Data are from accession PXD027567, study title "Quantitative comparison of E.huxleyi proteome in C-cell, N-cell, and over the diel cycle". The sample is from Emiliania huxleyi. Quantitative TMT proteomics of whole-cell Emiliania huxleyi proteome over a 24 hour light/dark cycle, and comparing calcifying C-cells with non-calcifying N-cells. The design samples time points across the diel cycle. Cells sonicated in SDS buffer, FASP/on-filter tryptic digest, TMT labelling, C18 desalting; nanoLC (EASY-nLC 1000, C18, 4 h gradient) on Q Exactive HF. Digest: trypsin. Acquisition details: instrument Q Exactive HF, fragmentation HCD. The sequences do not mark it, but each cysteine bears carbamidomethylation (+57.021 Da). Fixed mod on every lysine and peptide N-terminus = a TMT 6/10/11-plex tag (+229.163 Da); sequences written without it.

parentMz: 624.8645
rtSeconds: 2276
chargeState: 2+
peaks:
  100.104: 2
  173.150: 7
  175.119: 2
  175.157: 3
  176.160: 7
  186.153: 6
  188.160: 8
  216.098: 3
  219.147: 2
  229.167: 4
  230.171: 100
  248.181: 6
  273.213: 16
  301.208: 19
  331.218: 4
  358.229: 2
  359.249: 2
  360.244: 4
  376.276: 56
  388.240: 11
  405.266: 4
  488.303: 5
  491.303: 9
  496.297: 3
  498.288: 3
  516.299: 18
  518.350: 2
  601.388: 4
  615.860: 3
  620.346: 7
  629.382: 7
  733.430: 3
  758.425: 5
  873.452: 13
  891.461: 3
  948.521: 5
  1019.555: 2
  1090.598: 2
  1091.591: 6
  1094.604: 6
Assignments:
m/z 216.098: int. SQ
m/z 230.171: intact tag
m/z 273.213: a1
m/z 301.208: b1
m/z 359.249: y1-NH3
m/z 360.244: a2
m/z 376.276: y1
m/z 388.240: b2
m/z 488.303: a3
m/z 491.303: y2
m/z 498.288: b3-H2O
m/z 516.299: b3
m/z 601.388: a4
m/z 615.860: prec-H2O²⁺
m/z 620.346: y3
m/z 629.382: b4
m/z 733.430: y4
m/z 758.425: b5
m/z 873.452: b6
m/z 948.521: y6
Sequence: ASQIEDK
Match confidence: firm
Molecular formula: C48[13C]8H95N11[15N]2O18; Precursor mass error: +1.4 ppm; Matched intensity: 78%; Backbone bonds with an ion: 6 of 6; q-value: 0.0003; From protein: CRAL-TRIO domain-containing protein (EMIHUDRAFT_349824, R1EAZ3); Position in protein: 157-163; Species: Emiliania huxleyi; Measured neutral mass: 1247.714 Da